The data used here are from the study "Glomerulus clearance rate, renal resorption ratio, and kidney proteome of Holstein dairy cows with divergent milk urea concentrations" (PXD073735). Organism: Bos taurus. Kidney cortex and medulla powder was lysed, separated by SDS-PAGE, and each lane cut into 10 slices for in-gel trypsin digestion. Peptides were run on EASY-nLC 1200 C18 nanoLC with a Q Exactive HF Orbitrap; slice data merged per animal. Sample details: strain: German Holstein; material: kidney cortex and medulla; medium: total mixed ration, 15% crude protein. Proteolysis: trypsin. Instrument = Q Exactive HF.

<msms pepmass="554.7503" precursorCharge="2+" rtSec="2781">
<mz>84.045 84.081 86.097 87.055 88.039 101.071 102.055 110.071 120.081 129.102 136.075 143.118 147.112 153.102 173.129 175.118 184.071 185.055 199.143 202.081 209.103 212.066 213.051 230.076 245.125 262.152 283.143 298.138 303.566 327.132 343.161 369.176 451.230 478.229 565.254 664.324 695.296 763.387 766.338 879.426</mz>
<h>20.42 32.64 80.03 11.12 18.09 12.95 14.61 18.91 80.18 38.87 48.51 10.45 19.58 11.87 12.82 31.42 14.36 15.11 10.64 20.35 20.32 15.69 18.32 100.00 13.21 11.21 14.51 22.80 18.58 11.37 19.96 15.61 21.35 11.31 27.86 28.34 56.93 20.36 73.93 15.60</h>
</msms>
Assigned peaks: y1 +R = 175.118, y3 +IM[+31.9898] = 451.230, y5 +ED = 695.296, y6 +A = 766.338, y7 +L = 879.426, b2 +DN = 230.076, b3 +L = 343.161, b2-H2O = 212.066, b2-NH3 = 213.051, a1 = 88.039, a2 = 202.081, imm(E-H2O) = 84.045, imm(L/I) = 86.097, imm(N) = 87.055, imm(E) = 102.055
Hits:
- DNLAEDIM[+31.9898]R (prob. 0.90)
PTMs: dioxidation on M8 | Formula: C43H73N13O19S | Share of listed intensity explained: 49% | Backbone bonds with an ion: 5 of 8 | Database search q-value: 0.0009 | Measured neutral mass: 1107.486 Da